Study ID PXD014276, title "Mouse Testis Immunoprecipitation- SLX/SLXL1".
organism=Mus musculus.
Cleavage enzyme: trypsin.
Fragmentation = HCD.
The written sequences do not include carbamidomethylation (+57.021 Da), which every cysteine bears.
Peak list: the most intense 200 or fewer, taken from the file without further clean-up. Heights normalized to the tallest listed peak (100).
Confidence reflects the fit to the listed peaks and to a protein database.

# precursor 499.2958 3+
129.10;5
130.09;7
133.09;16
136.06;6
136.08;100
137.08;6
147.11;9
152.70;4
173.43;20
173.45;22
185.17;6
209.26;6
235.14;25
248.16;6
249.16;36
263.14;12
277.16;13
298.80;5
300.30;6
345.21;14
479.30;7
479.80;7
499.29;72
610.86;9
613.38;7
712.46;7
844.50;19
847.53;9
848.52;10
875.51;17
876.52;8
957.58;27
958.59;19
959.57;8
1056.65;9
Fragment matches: 129.10: y1-H2O; 130.09: y1-NH3; 136.08: Y immonium; 137.08: Y immonium isotope; 147.11: y1; 235.14: internal YV-CO; 248.16: y2; 249.16: a2; 263.14: internal YV; 277.16: b2; 345.21: y3; 479.30: y8++; 499.29: prec+++; 844.50: y7; 957.58: y8; 958.59: y8 isotope; 1056.65: y9
Rank 1: YLYVLFRPVPTK
Estimated probability: 99%
Formula: C75H114N16O16
Cleavages seen: 7 of 11
Taxon: Mus musculus
Observed mass: 1494.866 Da
Order taken from the database: Y1-L2, F6-V9